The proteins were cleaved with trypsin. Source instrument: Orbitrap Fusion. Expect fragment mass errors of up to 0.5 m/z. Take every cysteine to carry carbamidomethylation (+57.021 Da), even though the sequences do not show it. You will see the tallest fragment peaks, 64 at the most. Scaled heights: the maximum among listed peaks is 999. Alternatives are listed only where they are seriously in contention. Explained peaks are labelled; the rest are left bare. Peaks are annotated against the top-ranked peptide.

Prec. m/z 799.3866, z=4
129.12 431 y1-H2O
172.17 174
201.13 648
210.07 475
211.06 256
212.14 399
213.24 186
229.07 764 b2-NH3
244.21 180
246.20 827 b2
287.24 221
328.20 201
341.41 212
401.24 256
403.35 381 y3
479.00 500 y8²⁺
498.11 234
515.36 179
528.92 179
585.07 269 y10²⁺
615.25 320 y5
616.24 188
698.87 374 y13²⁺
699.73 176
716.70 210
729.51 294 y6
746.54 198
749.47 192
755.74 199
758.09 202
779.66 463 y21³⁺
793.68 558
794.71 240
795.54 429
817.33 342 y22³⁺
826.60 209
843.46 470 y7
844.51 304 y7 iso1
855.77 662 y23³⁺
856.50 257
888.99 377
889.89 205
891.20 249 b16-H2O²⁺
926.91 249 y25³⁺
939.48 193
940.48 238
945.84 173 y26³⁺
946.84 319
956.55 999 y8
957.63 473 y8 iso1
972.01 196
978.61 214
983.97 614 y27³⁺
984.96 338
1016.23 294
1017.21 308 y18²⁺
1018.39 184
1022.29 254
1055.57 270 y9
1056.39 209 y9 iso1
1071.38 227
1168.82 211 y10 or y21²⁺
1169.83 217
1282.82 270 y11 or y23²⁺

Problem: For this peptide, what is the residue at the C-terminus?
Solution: Lysine, written K.

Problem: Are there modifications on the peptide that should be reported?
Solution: Modifications to report: none.

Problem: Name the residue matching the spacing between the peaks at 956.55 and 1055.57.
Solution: The interval measures 99.02 and matches valine (V), residue mass 99.07.

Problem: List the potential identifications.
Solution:
1) MNNGDVDLTSDRYSMVGGNLVINNPDKQK [0.99]

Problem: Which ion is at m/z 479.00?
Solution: mz=479.00; ion=y8²⁺; description=the last 8 residues (INNPDKQK), charge 2+